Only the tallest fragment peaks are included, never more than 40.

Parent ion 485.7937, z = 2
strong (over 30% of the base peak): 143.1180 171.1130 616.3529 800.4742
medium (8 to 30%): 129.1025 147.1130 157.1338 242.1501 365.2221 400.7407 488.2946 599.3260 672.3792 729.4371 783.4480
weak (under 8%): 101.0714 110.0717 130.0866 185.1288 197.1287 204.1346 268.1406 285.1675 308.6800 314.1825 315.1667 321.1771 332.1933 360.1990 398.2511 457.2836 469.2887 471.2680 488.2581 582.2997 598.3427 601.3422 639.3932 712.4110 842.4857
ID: GLALQRQGK, probability 0.99
Mods: none
Theoretical neutral mass: 969.5720 Da
Error: +0.9 ppm
Backbone bonds with an ion: 8 of 8
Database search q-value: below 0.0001
Protein match: Spectrin alpha chain, non-erythrocytic 1 (Sptan1, P16546)
Residues: 242-250
Organism: Mus musculus
Neutral mass: 969.573 Da
Fragment matches:
* 101.0714 = Imm-Q
* 129.1025 = y1-H2O
* 130.0866 = y1-NH3
* 143.1180 = a2
* 147.1130 = y1
* 157.1338 = internal LA-CO
* 171.1130 = b2
* 185.1288 = internal LA
* 204.1346 = y2
* 242.1501 = b3
* 285.1675 = internal QR
* 308.6800 = y5²⁺
* 314.1825 = y3-H2O
* 315.1667 = y3-NH3
* 332.1933 = y3
* 365.2221 = y6²⁺
* 398.2511 = internal LQR
* 400.7407 = y7²⁺
* 457.2836 = y8²⁺
* 469.2887 = internal ALQR
* 471.2680 = y4-NH3
* 488.2946 = y4
* 599.3260 = y5-NH3
* 616.3529 = y5
* 639.3932 = b6
* 712.4110 = y6-NH3
* 729.4371 = y6
* 783.4480 = y7-NH3
* 800.4742 = y7

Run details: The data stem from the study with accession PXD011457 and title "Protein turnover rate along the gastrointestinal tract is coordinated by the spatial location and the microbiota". The sample originates from Mus musculus. Recorded for this sample: fraction: SAX fraction pH 11. Digestion of the proteins employed trypsin. Fragment ions were generated by HCD.